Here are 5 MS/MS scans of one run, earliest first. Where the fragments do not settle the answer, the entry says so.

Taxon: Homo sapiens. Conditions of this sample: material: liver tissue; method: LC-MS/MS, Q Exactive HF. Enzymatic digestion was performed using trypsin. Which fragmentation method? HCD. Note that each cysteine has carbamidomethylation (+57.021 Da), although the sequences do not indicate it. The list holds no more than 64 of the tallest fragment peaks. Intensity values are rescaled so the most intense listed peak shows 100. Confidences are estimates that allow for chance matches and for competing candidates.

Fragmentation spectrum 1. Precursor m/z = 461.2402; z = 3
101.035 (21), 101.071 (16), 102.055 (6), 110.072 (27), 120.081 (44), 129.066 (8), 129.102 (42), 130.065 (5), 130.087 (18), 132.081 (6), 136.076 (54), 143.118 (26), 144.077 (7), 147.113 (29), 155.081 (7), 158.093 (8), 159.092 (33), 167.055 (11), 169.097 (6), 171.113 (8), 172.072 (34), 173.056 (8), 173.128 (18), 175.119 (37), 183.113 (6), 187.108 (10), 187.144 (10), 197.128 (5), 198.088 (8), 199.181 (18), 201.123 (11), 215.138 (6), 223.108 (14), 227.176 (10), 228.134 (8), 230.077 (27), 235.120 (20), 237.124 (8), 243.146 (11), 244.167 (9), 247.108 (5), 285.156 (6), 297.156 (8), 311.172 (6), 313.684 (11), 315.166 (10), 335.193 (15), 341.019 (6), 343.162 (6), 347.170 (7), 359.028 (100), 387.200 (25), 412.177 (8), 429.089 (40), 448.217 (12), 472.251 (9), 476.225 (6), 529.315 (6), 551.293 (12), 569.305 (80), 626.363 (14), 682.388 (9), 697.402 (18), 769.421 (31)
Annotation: b1 at 101.035 | imm. H at 110.072 | y1-18 at 129.102 | y1-17 at 130.087 | a2 at 144.077 | y1 at 147.113 | b2 at 172.072 | GGL internal at 228.134 | DGG internal at 230.077 | a3 at 243.146 | y5^2 at 285.156 | GGLS internal at 315.166 | y3 at 335.193 | AVDG internal at 343.162 | y4 at 472.251 | y5-18 at 551.293 | y5 at 569.305 | y6 at 682.388 | y7 at 769.421
Peptide: (+43.01)-GAVDGGLSIPHSTK (prob. 0.99)

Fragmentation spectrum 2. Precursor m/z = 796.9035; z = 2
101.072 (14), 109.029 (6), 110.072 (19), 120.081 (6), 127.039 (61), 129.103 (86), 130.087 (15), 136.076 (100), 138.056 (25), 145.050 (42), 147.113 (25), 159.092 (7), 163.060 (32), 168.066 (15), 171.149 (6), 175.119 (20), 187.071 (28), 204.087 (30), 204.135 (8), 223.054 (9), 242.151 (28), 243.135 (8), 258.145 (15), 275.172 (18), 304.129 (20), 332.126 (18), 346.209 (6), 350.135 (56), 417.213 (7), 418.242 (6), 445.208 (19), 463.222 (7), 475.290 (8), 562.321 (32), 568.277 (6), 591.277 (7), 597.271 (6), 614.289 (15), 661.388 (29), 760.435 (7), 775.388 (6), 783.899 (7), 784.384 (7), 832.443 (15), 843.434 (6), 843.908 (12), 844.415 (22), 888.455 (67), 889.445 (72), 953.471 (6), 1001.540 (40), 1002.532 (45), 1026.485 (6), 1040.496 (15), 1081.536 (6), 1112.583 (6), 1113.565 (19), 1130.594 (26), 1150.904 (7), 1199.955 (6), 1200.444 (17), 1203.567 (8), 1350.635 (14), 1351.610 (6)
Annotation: imm. Q at 101.072 | y1-18 at 129.103 | y1-17 at 130.087 | imm. Y at 136.076 | y1 at 147.113 | b2 at 187.071 | IGA internal at 242.151 | y2-17 at 258.145 | y2 at 275.172 | b3-18 at 332.126 | y3 at 346.209 | b3 at 350.135 | b4-18 at 445.208 | b4 at 463.222 | b5 at 591.277 | y9 at 889.445 | y10 at 1002.532 | y11-18 at 1112.583 | y11-17 at 1113.565 | y11 at 1130.594
Peptide: EGYLQIGAN(+0.98)TQAAQK (prob. 0.60); or EGYLQIGANTQ(+0.98)AAQK (prob. 0.35)

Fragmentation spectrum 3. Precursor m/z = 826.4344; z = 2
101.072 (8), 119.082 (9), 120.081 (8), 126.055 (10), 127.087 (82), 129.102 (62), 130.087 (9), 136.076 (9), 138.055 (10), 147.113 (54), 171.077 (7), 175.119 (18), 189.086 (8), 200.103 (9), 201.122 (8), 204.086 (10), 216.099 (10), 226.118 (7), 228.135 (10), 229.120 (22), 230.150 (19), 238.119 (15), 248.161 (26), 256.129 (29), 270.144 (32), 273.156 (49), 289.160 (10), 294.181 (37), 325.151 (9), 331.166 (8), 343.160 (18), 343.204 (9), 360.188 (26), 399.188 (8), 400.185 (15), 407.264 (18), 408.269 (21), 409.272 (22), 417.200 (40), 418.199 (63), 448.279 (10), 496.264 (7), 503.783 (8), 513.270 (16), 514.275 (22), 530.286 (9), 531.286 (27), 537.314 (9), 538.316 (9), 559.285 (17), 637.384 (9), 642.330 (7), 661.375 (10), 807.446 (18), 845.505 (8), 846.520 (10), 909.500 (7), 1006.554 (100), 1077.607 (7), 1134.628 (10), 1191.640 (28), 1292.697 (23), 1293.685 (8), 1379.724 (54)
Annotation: imm. F at 120.081 | y1-18 at 129.102 | y1-17 at 130.087 | y1 at 147.113 | TGG internal at 216.099 | GAP internal at 226.118 | y2-18 at 230.150 | y2 at 248.161 | b2-17 at 256.129 | APT internal at 270.144 | b2 at 273.156 | b3-17 at 343.160 | b3 at 360.188 | y4 at 448.279 | y9^2 at 503.783 | y10-18^2 at 530.286 | PTFNV internal at 559.285 | y6 at 661.375 | y8 at 909.500 | y9 at 1006.554 | y10 at 1077.607 | y11 at 1134.628 | y12 at 1191.640 | y13 at 1292.697 | y14 at 1379.724
Peptide: (+43.01)-TKSTGGAPTFNVTVTK (prob. 0.99)

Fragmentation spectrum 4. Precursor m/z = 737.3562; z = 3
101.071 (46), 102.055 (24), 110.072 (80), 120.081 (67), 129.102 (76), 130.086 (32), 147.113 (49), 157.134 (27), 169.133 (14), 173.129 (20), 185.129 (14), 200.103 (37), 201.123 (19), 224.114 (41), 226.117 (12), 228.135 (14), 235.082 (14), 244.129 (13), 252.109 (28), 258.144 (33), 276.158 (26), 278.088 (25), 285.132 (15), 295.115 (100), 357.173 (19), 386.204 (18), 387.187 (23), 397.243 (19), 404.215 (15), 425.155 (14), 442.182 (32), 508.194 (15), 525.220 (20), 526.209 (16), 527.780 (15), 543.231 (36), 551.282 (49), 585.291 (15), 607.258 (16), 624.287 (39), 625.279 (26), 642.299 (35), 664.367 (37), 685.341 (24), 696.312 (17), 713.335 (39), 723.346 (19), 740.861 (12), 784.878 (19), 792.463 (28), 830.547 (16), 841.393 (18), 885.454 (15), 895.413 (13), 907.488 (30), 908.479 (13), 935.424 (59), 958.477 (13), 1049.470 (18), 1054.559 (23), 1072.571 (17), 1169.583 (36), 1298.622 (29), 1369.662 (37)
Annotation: imm. Q at 101.071 | imm. E at 102.055 | imm. H at 110.072 | imm. F at 120.081 | y1-18 at 129.102 | y1-17 at 130.086 | y1 at 147.113 | TV-28 internal at 173.129 | AQ internal at 200.103 | TV internal at 201.123 | DK internal at 244.129 | y2-18 at 258.144 | y2 at 276.158 | b2-17 at 278.088 | HF internal at 285.132 | b2 at 295.115 | b6^2 at 357.173 | y3-18 at 386.204 | y3-17 at 387.187 | y3 at 404.215 | b3-17 at 425.155 | b3 at 442.182 | b4-18 at 525.220 | b4-17 at 526.209 | y8^2 at 527.780 | b4 at 543.231 | y4 at 551.282 | y9^2 at 585.291 | b5-18 at 624.287 | b5-17 at 625.279 | b5 at 642.299 | y5 at 664.367 | y11^2 at 685.341 | b6-17 at 696.312 | b6 at 713.335 | y12-17^2 at 740.861 | y13^2 at 784.878 | y6 at 792.463 | b7 at 841.393 | b8-17 at 895.413 | y7 at 907.488 | y16^2 at 958.477 | y8 at 1054.559 | y9 at 1169.583 | y10 at 1298.622 | y11 at 1369.662
Peptide: (+43.01)-NHFTVAQAEDFDKLFQEK (prob. 0.99)

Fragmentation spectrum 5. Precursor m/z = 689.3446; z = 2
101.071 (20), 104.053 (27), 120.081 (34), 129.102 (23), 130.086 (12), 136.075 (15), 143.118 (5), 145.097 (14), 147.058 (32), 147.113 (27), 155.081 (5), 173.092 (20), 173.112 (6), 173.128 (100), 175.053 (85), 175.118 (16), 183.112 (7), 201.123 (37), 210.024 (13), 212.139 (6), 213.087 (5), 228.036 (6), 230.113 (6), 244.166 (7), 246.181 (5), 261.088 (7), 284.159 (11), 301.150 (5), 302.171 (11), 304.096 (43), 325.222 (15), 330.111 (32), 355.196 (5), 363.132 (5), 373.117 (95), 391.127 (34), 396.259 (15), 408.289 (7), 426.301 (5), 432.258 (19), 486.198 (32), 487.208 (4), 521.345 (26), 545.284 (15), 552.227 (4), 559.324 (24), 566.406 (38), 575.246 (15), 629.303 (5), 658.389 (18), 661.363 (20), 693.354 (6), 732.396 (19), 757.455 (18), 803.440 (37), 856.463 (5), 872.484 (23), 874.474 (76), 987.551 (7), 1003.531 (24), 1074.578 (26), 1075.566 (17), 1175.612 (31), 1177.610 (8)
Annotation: imm. Q at 101.071 | imm. M at 104.053 | y1-18 at 129.102 | y1-17 at 130.086 | AT-28 internal at 145.097 | a1 at 147.058 | y1 at 147.113 | AT-18 internal at 155.081 | AT internal at 173.092 | SI-28 internal at 173.128 | b1 at 175.053 | SI-18 internal at 183.112 | SI internal at 201.123 | TQ internal at 230.113 | y2 at 246.181 | ATQ internal at 301.150 | b2 at 304.096 | a3 at 363.132 | b3-18 at 373.117 | b3 at 391.127 | y3 at 432.258 | b4-18 at 486.198 | b5 at 575.246 | y5 at 661.363 | y6 at 732.396 | y7 at 803.440 | y8-18 at 856.463 | y8 at 874.474 | y9 at 987.551 | y10 at 1074.578
Peptide: (+43.01)-MESIAAATQWVK (prob. 0.99)